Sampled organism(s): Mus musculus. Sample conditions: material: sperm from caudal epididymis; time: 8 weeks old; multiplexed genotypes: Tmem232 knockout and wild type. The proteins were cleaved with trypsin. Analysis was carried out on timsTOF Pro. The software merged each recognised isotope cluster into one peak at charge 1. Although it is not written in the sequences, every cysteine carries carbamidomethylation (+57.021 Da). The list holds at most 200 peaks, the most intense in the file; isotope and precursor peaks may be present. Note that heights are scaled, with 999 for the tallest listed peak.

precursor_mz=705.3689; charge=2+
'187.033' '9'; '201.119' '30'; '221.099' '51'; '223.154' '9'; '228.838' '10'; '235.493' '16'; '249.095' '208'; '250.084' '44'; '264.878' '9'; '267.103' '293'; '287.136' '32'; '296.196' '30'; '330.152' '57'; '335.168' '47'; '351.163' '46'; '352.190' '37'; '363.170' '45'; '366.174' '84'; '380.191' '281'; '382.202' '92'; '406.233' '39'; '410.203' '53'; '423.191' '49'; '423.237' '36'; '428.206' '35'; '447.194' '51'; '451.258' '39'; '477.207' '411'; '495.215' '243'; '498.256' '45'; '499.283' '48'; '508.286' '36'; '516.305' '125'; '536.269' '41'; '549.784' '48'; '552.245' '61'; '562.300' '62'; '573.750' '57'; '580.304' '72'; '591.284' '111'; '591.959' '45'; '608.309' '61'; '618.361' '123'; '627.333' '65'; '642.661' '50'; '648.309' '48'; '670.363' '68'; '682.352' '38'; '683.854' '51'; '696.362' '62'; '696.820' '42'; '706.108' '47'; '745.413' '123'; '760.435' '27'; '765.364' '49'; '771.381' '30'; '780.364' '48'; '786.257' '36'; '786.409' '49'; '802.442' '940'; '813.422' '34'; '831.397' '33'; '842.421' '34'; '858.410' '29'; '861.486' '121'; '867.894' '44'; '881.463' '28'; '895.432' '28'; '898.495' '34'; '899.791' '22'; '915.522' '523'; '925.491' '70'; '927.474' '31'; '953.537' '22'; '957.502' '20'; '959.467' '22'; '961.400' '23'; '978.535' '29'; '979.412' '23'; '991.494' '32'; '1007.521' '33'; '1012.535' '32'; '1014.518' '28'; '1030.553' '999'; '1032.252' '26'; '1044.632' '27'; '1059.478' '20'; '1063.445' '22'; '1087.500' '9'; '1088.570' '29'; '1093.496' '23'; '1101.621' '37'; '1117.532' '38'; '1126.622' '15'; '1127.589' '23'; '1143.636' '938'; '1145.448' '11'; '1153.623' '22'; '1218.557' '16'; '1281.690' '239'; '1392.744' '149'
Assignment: EHLDIGQTLVER (0.99)
Calculated mass: 1408.7310 Da
Error: -5.5 ppm
Matched intensity: 62%
Cleavages seen: 7 of 11
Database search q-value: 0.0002
From protein: Dynein regulatory complex protein 10 (Iqcd, Q9D3V1)
Residues: 91-102
Observed mass: 1408.723 Da
Peaks accounted for: 1030.553 y9, 802.442 y7, 1143.636 y10, 915.522 y8, 477.207 b4-H2O, 267.103 b2, 380.191 b3, 495.215 b4, 249.095 b2-H2O, 516.305 y4, 745.413 y6, 366.174 internal-HLD, 580.304 a5, 696.362 p-H2O^2, 608.309 b5, 499.283 y4-NH3, 352.190 a3, 898.495 y8-NH3, 1007.521 b9, 287.136 y2-NH3, 1012.535 y9-H2O, 1088.570 b10-H2O, 1126.622 y10-NH3